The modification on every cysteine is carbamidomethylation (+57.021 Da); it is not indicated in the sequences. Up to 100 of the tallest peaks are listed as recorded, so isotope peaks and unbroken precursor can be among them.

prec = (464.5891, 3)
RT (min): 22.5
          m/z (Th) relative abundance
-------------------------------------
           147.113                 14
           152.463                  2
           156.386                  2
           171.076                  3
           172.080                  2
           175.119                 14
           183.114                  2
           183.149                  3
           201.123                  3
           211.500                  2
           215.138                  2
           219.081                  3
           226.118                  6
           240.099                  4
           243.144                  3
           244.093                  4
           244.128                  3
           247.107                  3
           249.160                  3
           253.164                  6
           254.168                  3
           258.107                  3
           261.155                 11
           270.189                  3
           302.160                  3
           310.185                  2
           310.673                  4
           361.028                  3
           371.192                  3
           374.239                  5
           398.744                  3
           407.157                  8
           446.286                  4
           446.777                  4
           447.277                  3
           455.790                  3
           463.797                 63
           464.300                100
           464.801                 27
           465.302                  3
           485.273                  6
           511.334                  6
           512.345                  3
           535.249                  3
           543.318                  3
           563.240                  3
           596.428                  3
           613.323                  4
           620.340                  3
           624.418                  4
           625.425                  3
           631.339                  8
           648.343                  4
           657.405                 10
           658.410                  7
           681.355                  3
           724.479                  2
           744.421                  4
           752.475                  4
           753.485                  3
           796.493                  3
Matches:
- IKNEYIEQINK | near certain
PTMs: none
Molecular formula: C62H102N16O20
Monoisotopic mass: 1390.7456 Da
Cleavages seen: 6 of 10
Stretches of unproven order: I1-E4, E7-Q8
Assigned peaks:
y1 147.113
b4(2+) 243.144
y2-NH3 244.128
y2 261.155
int. IEQ 371.192
y3 374.239
int. NEY 407.157
b4 485.273
int. KNEY 535.249
y5-H2O 613.323
a5 620.340
y5 631.339
b5 648.343
y6 744.421

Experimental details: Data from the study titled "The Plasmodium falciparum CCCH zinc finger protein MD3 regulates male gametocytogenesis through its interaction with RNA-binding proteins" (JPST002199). The sample: organism: Plasmodium falciparum. Proteolytic enzyme: trypsin. Fragmented using HCD.